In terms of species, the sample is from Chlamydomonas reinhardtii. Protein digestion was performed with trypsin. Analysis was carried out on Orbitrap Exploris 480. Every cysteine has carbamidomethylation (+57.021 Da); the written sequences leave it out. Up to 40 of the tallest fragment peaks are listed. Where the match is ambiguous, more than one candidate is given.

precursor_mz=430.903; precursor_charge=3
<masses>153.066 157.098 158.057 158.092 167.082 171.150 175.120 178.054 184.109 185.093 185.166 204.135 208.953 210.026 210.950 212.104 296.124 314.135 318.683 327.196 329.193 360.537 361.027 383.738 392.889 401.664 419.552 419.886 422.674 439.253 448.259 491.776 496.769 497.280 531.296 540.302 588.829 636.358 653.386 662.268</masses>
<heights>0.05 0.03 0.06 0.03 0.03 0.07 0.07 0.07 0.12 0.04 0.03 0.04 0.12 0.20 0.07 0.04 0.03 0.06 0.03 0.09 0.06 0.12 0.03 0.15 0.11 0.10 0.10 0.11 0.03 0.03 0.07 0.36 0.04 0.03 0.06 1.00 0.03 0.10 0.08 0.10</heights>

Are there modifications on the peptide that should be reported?
Nope.

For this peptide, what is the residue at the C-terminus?
R = arginine.

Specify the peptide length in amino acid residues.
Its length is 12 residues.

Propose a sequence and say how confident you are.
* NPPSELPARPGR 99%

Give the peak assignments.
157.10 int PS-CO
158.09 y1-NH3
167.08 int PS-H2O
175.12 y1
184.11 a2
185.09 int PS
212.10 b2
296.12 int PSE-H2O
314.14 int PSE
318.68 y6-NH3²⁺
327.20 y6²⁺
329.19 y3
360.54 y10³⁺
383.74 y7²⁺
392.89 y11³⁺
439.25 y8-H2O²⁺
448.26 y8²⁺
491.78 y9²⁺
531.30 y10-H2O²⁺
540.30 y10²⁺
588.83 y11²⁺
636.36 y6-NH3
653.39 y6